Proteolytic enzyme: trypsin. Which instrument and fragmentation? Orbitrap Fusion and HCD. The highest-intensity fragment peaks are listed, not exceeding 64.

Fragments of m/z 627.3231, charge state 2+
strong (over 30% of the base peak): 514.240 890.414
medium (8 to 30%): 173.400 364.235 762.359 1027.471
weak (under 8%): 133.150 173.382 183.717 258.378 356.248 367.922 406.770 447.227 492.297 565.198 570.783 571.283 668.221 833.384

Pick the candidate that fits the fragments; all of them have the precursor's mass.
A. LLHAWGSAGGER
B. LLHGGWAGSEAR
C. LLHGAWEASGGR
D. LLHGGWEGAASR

The answer is C. How many b and y ions match? 6 for A, 6 for B, 9 for C and 6 for D.

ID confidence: 0.99
Ions assigned:
b3 364.24
y5 447.23
b5 492.30
y10²⁺ 514.24
y11²⁺ 570.78
y11²⁺ M+1 571.28
y7 762.36
y8 833.38
y9 890.41
y10 1027.47